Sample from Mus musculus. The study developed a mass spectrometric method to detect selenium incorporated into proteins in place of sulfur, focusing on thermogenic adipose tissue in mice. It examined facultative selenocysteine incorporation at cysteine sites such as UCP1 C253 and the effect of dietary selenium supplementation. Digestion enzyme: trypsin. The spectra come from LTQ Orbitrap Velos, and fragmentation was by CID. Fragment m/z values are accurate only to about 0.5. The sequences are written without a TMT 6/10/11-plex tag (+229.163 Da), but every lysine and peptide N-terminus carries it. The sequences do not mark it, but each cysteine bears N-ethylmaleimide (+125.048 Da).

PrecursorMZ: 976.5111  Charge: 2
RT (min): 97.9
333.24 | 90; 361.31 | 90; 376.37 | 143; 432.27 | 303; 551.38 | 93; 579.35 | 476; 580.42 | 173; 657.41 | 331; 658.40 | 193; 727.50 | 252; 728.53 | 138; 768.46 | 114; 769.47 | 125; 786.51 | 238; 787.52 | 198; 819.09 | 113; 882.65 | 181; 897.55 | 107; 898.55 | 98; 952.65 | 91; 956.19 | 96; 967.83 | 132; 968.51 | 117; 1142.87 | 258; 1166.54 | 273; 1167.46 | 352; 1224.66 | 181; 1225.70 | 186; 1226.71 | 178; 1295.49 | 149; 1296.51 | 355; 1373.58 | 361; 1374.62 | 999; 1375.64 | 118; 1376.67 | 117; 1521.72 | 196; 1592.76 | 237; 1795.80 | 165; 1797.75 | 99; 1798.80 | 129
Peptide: MAFPCFDEPALK
P(correct): 0.99
Chemical formula: C85[13C]8H140N16[15N]2O23S2
Bonds covered: 6 of 11
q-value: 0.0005
Neutral mass: 1951.008 Da
Stretches of unproven order: P4-D7, P9-L11
Peaks accounted for:
- 333.24: a1
- 361.31: b1
- 376.37: y1
- 432.27: b2
- 551.38: a3
- 579.35: b3
- 580.42: b3 isotope
- 657.41: y4
- 768.46: y5-H2O
- 769.47: y5-NH3
- 786.51: y5
- 967.83: precursor-H2O^2+
- 1166.54: b7
- 1295.49: b8
- 1373.58: y9
- 1374.62: b9-H2O
- 1375.64: b9-H2O isotope